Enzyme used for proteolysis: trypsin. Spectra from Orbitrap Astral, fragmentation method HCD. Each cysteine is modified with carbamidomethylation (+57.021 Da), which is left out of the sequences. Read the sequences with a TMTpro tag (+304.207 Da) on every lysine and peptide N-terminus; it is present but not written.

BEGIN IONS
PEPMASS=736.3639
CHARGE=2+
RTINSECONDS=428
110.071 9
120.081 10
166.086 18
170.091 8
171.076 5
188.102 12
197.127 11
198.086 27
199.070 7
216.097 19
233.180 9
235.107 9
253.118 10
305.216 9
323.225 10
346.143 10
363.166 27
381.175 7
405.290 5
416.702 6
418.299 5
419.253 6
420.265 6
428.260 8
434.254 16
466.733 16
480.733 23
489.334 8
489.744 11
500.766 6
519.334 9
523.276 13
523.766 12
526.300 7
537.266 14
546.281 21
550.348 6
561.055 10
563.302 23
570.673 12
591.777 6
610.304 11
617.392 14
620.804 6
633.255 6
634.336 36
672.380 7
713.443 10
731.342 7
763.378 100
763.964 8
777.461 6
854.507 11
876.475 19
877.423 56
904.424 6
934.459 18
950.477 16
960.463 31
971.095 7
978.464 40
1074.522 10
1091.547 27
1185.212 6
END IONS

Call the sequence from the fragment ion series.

The precursor at m/z 736.3639 with charge 2+ has a neutral mass of 1470.713 Da.

y ladder (C-terminus first), start = water + proton (19.018):
y1 166.086: +147.068 = F
y2 253.118: +87.032 = S
y3 381.175: +128.057 = Q
From the final y ion to the full peptide (MH+): 1090.55 = a gap (residues unknown)

The b series goes from the N-terminus, and its starting value is a proton (1.007):
b1 434.254: +433.247 = E with the terminal +304.21
b2 563.302: +129.048 = E
b3 634.336: +71.034 = A
b4 763.378: +129.042 = E
b5 877.423: +114.045 = N
b6 978.464: +101.041 = T
b7 1091.547: +113.083 = L/I
MH+ - H2O - last b ion: 362.16 = a gap (residues unknown)

Calculated mass 1470.716 Da; matched peptide EEAENTLQSF. The mass differences alone cannot distinguish L from I.

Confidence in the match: confident, 99%
Peak annotations: 120.081 [immonium F]; 166.086 [y_1]; 188.102 [int. NT-CO]; 198.086 [int. NT-H2O]; 216.097 [int. NT]; 235.107 [y_2-H2O]; 253.118 [y_2]; 305.216 [cleaved tag]; 363.166 [y_3-H2O]; 381.175 [y_3]; 434.254 [b_1]; 563.302 [b_2]; 634.336 [b_3]; 763.378 [b_4]; 877.423 [b_5]; 950.477 [a_6]; 960.463 [b_6-H2O]; 978.464 [b_6]; 1074.522 [b_7-NH3]; 1091.547 [b_7]